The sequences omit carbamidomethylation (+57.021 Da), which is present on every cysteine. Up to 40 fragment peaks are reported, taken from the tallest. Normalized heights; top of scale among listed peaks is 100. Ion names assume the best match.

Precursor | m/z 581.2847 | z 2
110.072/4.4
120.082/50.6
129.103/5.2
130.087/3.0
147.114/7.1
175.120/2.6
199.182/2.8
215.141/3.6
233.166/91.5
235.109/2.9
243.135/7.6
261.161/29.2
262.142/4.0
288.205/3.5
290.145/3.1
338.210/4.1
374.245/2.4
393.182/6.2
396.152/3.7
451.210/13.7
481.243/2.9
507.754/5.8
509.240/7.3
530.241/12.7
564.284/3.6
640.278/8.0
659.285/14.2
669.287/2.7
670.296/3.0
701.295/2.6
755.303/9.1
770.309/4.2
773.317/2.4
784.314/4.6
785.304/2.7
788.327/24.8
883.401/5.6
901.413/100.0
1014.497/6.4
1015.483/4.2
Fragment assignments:
147.114 y1 +K
262.142 y2 +D
393.182 y3 +M
530.241 y4 +H
659.285 y5 +E
788.327 y6 +E
901.413 y7 +L
451.210 y7^2
1014.497 y8 +I
507.754 y8^2
261.161 b2 +FI
374.245 b3 +L
129.103 y1-H2O
130.087 y1-NH3
883.401 y7-H2O
233.166 a2
215.141 internal LE-CO
243.135 internal LE
396.152 internal EEH
509.240 internal LEEH
110.072 imm H
120.082 imm F
Peptide call: FILEEHMDK (high)
Chemical formula: C52H80N12O16S
Monoisotopic mass: 1160.5536 Da
Precursor error: +1.1 ppm
Protein match: 3-hydroxyisobutyryl-CoA hydrolase, mitochondrial (HIBCH, Q6NVY1)

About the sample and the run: Sample: Homo sapiens. The peptide ions were fragmented by HCD.